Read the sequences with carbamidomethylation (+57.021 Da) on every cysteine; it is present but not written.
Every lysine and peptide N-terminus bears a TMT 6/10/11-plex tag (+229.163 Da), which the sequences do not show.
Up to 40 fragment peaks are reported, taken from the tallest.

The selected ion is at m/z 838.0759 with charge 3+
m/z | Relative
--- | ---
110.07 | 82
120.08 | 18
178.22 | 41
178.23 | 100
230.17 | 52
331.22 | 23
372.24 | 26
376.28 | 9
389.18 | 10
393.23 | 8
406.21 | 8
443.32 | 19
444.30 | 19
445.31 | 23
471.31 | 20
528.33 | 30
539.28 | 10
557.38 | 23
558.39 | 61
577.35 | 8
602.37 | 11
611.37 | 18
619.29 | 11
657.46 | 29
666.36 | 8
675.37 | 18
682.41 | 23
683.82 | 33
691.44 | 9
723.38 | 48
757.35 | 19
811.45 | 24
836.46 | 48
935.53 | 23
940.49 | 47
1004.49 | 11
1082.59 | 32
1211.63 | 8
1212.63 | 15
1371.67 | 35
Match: AAVGM[Oxidation]AEEHCEFVIGFISGSR (near certain, 99%)
Molecular formula: C106[13C]4H171N28[15N]O34S2
Theoretical neutral mass: 2511.2089 Da
From protein: Uridine 5'-monophosphate synthase (Umps, A0ABK0M2N2)
Neutral mass: 2511.206 Da
Residues the ladder does not order: A1-A2, A6-E8, F16-I17, S18-R21
Explained peaks: 110.07 = imm. H, 230.17 = cleaved tag, 723.38 = y7, 836.46 = y8, 940.49 = b8-CH4SO, 1371.67 = y12, 1082.59 = y10, 528.33 = b4, 372.24 = b2, 811.45 = b7-CH4SO, 682.41 = b6-CH4SO, 935.53 = y9, 471.31 = b3, 443.32 = a3, 675.37 = b5, 611.37 = b5-CH4SO, 120.08 = imm. F, 1004.49 = b8, 389.18 = y4-NH3, 1211.63 = y11, 406.21 = y4, 666.36 = y6

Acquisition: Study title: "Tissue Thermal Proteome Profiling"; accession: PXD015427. The biological source of the sample is Rattus norvegicus. Proteins were cut into peptides with trypsin. How were the spectra acquired? On Q Exactive, using HCD.